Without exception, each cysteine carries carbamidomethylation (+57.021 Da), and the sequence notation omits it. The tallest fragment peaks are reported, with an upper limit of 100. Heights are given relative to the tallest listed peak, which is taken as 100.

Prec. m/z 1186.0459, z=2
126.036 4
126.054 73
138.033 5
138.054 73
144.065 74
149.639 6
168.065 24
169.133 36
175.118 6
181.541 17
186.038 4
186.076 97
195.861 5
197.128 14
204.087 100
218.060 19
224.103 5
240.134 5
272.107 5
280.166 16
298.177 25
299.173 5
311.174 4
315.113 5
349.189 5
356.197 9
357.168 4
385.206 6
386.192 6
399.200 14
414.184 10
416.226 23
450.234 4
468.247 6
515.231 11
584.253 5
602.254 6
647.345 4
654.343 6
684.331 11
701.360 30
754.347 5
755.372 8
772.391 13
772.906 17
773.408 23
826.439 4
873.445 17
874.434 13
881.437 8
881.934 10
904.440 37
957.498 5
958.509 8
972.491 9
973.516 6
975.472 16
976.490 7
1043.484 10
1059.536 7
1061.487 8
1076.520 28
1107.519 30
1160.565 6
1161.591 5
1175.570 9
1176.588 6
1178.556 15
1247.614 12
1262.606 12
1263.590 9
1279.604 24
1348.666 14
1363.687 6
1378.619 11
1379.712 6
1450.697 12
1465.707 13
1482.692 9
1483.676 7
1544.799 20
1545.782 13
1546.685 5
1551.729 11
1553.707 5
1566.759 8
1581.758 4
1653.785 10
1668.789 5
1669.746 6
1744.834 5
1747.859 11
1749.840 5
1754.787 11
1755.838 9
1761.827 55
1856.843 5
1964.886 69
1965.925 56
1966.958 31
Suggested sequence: GCPVTSTSVTAPSTPSGR plus O-linked sugar of composition HexNAc3 (+609.238 Da), site not determined 90%
Neutral mass: 2370.077 Da
Peaks accounted for:
* 175.118 = y1
* 416.226 = y4
* 701.360 = y7
* 772.391 = y8
* 873.445 = y9
* 1059.536 = y11
* 1247.614 = y13
* 1348.666 = y14
* 1544.799 = y16
* 772.906 = y16++
* 218.060 = b2
* 315.113 = b3
* 414.184 = b4
* 515.231 = b5
* 602.254 = b6
* 1061.487 = b11
* 399.200 = y4-NH3
* 684.331 = y7-NH3
* 755.372 = y8-NH3
* 584.253 = b6-H2O
* 1043.484 = b11-H2O
* 138.054 = HexNAc fragment
* 144.065 = HexNAc fragment
* 168.065 = HexNAc-2H2O
* 186.076 = HexNAc-H2O
* 204.087 = HexNAc
* 881.437 = Y0++
* 1761.827 = Y0
* 1964.886 = Y1
* 169.133 = PV-CO internal
* 197.128 = PV internal
* 280.166 = PVT-H2O internal
* 298.177 = PVT internal
* 385.206 = PVTS internal
* 773.408 = y16++ isotope
* 881.934 = Y0++ isotope

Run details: The biological source of the sample is Homo sapiens. The protease used was trypsin. Which instrument and fragmentation? Orbitrap Eclipse and HCD.